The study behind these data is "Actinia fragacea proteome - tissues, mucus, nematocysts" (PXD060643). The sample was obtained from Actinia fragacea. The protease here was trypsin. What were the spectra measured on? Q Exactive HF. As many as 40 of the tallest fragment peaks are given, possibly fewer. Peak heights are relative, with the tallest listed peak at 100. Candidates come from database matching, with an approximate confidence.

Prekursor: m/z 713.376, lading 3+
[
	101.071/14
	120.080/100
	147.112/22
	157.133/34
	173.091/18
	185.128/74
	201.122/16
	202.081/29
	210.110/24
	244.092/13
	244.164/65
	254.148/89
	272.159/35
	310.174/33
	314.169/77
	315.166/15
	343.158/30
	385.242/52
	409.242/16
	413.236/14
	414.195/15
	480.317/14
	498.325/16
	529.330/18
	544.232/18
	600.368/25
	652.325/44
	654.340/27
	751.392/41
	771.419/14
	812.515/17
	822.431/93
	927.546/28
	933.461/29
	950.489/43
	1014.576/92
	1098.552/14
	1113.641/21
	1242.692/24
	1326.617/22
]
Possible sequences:
1) TTVLLGNINDFQAVNEVYK 90%
PTMs: none
Chemical formula: C96H152N24O31
Bond coverage: 8 of 18
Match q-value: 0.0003
From protein: 2-iminobutanoate/2-iminopropanoate deaminase-like isoform X2 (LOC116288938, A0A6P8HGF7)
Location: 87-105
Precursor neutral mass: 2137.106 Da
Order not shown by the fragments: T1-I8, N9-F11, N15-E16
Annotated peaks:
- 147.112: y1
- 310.174: y2
- 409.242: y3
- 652.325: y5
- 751.392: y6
- 822.431: y7
- 950.489: y8
- 1326.617: y11
- 933.461: y8-NH3
- 343.158: internal-IND
- 414.195: internal-AVNE
- 101.071: imm. Q
- 120.080: imm. F